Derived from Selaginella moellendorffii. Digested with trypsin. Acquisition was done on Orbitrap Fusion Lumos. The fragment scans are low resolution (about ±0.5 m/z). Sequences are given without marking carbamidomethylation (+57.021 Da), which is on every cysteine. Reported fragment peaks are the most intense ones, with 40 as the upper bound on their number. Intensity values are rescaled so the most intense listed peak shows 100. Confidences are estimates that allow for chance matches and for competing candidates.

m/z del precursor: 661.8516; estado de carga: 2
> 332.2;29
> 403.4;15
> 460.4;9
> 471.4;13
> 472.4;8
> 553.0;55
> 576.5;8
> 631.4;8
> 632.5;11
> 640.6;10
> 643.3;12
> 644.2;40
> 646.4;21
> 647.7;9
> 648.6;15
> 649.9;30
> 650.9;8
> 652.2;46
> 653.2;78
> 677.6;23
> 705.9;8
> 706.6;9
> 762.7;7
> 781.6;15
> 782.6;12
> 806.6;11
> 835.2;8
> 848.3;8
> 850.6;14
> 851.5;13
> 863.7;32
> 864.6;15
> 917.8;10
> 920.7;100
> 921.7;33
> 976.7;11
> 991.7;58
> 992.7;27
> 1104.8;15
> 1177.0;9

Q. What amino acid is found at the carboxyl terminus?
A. Lysine [K].

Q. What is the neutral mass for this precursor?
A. With 1.00728 as the proton mass, (m/z − 1.00728) × 2 = 1321.689 Da.

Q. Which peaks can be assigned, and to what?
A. 576.5 (y5), 677.6 (y6), 806.6 (y7), 863.7 (y8), 920.7 (y9), 991.7 (y10), 1104.8 (y11), 553.0 (y11 2+), 332.2 (b3), 403.4 (b4), 460.4 (b5), 646.4 (b7), 848.3 (b9), 976.7 (b10), 1177.0 (b12), 653.2 (parent-H2O 2+), 864.6 (y8 isotope), 921.7 (y9 isotope), 992.7 (y10 isotope)

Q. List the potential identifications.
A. AFLAGGETTQSLK (confidence 99%)

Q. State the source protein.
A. Uncharacterized protein (SELMODRAFT_123721, D8SSA4), residues 28 to 40; number of other genes with the same peptide: 1.

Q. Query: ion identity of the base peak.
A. Ion y9 is the peak at m/z 920.7: the last 9 residues (GGETTQSLK), charge 1+.

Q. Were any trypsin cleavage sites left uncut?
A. No.

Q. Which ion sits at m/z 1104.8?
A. m/z 1104.8 represents y11, namely the last 11 residues (LAGGETTQSLK), charge 1+.